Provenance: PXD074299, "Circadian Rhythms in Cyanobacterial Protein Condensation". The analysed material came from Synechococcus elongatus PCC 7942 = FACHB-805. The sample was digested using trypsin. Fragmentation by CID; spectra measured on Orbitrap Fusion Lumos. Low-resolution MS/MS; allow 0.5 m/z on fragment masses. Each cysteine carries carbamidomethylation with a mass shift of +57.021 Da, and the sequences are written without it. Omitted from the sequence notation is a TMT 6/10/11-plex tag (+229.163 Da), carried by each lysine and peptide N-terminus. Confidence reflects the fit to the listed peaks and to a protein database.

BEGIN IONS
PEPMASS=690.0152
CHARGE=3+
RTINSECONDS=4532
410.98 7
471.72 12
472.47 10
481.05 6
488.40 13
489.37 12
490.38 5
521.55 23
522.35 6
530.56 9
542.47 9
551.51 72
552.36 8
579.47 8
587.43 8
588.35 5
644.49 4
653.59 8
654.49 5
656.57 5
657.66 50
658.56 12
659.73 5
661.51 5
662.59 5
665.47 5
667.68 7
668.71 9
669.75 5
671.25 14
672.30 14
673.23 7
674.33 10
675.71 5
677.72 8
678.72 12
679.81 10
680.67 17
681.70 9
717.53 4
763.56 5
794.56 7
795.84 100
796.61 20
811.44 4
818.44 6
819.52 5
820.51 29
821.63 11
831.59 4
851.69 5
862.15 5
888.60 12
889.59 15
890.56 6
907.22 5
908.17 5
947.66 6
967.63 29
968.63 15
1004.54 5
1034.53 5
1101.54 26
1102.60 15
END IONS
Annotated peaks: y5+ = 717.53; y6+ +T = 818.44; y8+ +GE = 1004.54; y9+ +P = 1101.54; y11++ +GF = 653.59; b3+ +TTF = 579.47; b5+ +IA = 763.56; b6+ +G = 820.51; b7+ +F = 967.63; y9-H2O++ = 542.47; y9++ or a3+ = 551.51; b6+ iso1 = 821.63; b7+ iso1 = 968.63; y9+ iso1 = 1102.60
Proposed peptides:
  TTFIAGFPGETEEHFR, probability 0.99
Modifications: only the fixed ones; Formula: C92[13C]4H139N22[15N]O28; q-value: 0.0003; Stretches of unproven order: T1-F3, I4-A5, G9-E10, E12-R16